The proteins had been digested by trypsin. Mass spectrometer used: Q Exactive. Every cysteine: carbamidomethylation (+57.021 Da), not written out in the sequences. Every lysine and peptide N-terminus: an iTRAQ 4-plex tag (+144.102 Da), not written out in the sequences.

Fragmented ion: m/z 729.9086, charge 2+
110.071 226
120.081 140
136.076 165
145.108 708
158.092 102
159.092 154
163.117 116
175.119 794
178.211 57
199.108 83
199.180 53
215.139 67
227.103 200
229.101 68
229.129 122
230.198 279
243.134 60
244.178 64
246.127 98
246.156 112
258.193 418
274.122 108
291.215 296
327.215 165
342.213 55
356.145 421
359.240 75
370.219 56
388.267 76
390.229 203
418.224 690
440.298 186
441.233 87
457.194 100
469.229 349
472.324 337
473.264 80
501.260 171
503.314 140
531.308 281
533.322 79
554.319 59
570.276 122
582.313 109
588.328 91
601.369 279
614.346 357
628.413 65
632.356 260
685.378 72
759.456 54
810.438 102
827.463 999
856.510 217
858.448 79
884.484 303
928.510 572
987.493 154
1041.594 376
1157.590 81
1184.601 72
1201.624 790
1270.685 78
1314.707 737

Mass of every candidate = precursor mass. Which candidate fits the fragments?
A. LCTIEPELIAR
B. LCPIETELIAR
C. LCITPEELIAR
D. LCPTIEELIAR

C = LCITPEELIAR.

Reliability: 0.99
Fragment matches: y1 = 175.12, y2 = 246.16, y3 = 359.24, y4 = 472.32, y5 = 601.37, y7 = 827.46, y8 = 928.51, y9 = 1041.59, y10 = 1201.62, b1 = 258.19, b2 = 418.22, b3 = 531.31, b4 = 632.36, b6 = 858.45, b7 = 987.49, y1-NH3 = 158.09, y2-NH3 = 229.13, y3-NH3 = 342.21, y7-NH3 = 810.44, y10-NH3 = 1184.60, b4-H2O = 614.35, a1 = 230.20, a2 = 390.23, a3 = 503.31, int(TP) = 199.11, int(IT) = 215.14, int(PE) = 227.10, int(EL) = 243.13, int(CI-CO) = 246.13, int(CI) = 274.12, int(PEE) = 356.15, int(ITPE) = 441.23, int(TPEE) = 457.19, int(PEEL) = 469.23, int(PEELI) = 582.31, cleaved tag = 145.11